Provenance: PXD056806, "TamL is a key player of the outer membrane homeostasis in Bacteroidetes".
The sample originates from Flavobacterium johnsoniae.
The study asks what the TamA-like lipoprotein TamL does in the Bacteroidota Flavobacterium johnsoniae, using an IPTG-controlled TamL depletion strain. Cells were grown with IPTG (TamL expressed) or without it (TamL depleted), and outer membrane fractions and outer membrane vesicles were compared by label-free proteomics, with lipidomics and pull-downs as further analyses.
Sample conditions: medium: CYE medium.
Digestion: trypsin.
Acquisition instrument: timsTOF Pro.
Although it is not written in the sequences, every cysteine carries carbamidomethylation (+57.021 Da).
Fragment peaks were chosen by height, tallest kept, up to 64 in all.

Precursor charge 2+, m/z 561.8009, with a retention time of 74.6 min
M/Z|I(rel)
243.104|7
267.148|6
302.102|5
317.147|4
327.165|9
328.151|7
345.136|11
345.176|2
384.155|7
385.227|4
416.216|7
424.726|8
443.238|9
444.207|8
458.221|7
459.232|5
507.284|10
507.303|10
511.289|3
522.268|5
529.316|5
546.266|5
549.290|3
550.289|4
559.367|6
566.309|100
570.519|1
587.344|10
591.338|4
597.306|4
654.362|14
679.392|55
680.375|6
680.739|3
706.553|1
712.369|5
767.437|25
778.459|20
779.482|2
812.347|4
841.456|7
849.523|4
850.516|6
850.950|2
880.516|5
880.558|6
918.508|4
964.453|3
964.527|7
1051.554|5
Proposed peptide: ASDAVLPFFR
Posterior probability: 0.99
Chemical formula: C53H79N13O14 | Error: +0.3 ppm | Intensity explained: 48% | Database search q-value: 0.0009 | Source protein: TonB-linked outer membrane protein, SusC/RagA family (SAMN05444388_102376, A0A1M5J463) | Position in protein: 957-966 | Observed mass: 1121.587 Da | Specificity: one end was not made by the enzyme | Order not fixed by the main ion series: D3-A4, P7-R10
Marked peaks:
- a4, 317.147
- b4, 345.136
- a5, 416.216
- b5, 444.207
- y4-NH3, 549.290
- y4, 566.309
- y5, 679.392
- y6, 778.459
- y8, 964.527
- y9, 1051.554